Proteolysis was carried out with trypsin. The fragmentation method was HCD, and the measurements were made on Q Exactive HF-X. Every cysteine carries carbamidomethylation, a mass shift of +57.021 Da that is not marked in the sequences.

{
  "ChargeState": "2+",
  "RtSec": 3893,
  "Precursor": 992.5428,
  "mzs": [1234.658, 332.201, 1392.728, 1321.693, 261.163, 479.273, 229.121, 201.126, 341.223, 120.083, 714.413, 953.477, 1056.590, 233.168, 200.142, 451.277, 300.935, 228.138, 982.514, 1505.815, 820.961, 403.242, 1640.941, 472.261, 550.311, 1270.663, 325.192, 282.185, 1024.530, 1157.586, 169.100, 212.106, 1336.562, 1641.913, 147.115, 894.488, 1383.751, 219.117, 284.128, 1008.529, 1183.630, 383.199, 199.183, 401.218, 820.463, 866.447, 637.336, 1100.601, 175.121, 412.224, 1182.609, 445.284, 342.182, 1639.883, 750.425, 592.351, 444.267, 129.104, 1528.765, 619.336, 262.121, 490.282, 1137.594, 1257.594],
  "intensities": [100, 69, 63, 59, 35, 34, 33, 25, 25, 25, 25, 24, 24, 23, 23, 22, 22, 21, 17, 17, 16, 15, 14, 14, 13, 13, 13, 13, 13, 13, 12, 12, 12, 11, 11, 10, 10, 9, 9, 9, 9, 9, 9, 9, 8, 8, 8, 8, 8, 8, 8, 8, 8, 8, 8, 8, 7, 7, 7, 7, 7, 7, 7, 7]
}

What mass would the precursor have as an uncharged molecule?
It is 1983.071 Da, since (m/z − 1.00728) × 2 gives that value.

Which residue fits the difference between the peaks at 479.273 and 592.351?
gap=113.078; residue=leucine or isoleucine (L/I); residue mass=113.084

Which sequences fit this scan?
* FIAFIASPLASSFSGEALR | 99%

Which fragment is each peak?
y1 = 175.121; y8 = 866.447; y9 = 953.477; y11 = 1137.594; y12 = 1234.658; y13 = 1321.693; y14 = 1392.728; y15 = 1505.815; b2 = 261.163; b3 = 332.201; b4 = 479.273; b5 = 592.351; b7 = 750.425; a2 = 233.168; a4 = 451.277; internal-AF = 219.117; internal-PLA = 282.185; internal-AFIA = 403.242; internal-IAFI = 445.284; F immonium = 120.083